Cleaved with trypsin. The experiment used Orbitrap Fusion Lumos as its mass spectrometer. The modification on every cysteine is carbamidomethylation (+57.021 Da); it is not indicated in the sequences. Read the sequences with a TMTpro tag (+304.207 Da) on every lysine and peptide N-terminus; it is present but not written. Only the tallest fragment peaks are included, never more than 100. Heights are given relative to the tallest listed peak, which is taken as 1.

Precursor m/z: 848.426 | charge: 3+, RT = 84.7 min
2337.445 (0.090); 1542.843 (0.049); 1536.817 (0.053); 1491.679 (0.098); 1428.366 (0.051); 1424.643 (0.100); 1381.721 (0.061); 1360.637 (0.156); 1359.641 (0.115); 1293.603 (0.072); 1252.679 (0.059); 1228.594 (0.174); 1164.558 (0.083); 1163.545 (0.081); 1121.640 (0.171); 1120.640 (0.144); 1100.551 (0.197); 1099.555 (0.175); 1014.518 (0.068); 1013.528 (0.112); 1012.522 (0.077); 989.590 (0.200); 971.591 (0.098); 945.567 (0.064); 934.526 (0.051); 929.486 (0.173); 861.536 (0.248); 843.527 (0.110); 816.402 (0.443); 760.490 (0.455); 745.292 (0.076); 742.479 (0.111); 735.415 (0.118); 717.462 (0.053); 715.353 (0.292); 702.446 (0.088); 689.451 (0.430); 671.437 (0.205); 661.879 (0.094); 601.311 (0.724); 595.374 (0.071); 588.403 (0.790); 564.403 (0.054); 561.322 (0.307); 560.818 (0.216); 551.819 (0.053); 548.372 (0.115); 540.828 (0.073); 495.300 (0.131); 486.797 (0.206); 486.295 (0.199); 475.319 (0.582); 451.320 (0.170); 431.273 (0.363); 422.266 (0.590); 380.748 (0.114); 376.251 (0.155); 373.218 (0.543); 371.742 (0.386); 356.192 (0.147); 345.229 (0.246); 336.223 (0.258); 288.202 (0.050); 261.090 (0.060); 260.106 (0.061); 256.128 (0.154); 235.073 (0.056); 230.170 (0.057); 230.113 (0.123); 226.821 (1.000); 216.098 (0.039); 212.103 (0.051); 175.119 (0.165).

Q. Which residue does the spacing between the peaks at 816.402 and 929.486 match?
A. Subtraction gives 113.084, which matches the residue mass of leucine or isoleucine (L/I) (113.084).

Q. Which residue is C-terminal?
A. R, that is, arginine.

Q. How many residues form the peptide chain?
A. Peptide length = 20 residues.

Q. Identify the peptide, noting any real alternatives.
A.
#1 AVITATQMMESM[+15.9949]ITNPMPTR: very likely, 90%
#2 AVITATQMM[+15.9949]ESMITNPMPTR: long shot, 10%

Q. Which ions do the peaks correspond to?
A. 175.119 is y1+, 212.103 is internal-NP, 216.098 is internal-TN, 230.113 is internal-TQ, 235.073 is internal-SM[+15.9949], 260.106 is internal-QM, 261.090 is internal-ME, 356.192 is y3-NH3+, 373.218 is y3+, 376.251 is b1+, 475.319 is b2+, 588.403 is b3+, 601.311 is y5+, 671.437 is b4-H2O+, 689.451 is b4+, 715.353 is y6+, 742.479 is b5-H2O+, 760.490 is b5+, 816.402 is y7+, 843.527 is b6-H2O+, 861.536 is b6+, 929.486 is y8+, 971.591 is b7-H2O+, 989.590 is b7+, 1012.522 is y9-CH4SO+, 1099.555 is y10-CH4SO+, 1100.551 is y10-CH4SO+ isotope, 1120.640 is b8+, 1121.640 is b8+ isotope, 1163.545 is y10+, 1164.558 is y10+ isotope, 1228.594 is y11-CH4SO+, 1359.641 is y12-CH4SO+, 1360.637 is y12-CH4SO+ isotope

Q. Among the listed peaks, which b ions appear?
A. b1, b2, b3, b4, b5, b6, b7 and b8.

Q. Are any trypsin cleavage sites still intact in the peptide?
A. Zero.